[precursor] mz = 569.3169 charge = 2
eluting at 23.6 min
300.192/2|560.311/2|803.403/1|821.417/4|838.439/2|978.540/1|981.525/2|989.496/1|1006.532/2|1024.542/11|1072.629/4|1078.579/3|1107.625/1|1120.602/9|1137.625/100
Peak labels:
| m/z | ion |
|---|---|
| 300.192 | y(3) +PAL |
| 981.525 | y(9) |
| 838.439 | b(7) |
| 1006.532 | b(9) +PA |
| 821.417 | b(7)-NH3 |
| 989.496 | b(9)-NH3 |
| 978.540 | a(9) |
| 560.311 | prec-H2O++ |
| 1137.625 | prec |
Hits:
1. RPRGHFSPAL (highly likely)
PTMs: none
Elemental formula: C51H80N18O12
Calculated mass: 1136.6203 Da
Mass error: -0.9 ppm
Taxon: Homo sapiens
Order taken from the database: P2-S7, P8-A9

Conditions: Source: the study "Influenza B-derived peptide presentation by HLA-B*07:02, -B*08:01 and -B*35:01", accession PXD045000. The sample comes from Homo sapiens. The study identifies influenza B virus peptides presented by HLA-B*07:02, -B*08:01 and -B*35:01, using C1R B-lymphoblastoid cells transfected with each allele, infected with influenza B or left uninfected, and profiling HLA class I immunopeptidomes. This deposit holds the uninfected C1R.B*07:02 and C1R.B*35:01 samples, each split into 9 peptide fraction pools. Conditions of this sample: strain: C1R.B*07:02; material: B-lymphoblastoid cells; genotype: transfected with HLA-B*07:02; treatment: uninfected; extract: HLA class I peptides immunopurified with W6/32 antibody; fraction: pool 5. Protease treatment was omitted before the peptides were measured. The experiment used Q Exactive as its mass spectrometer.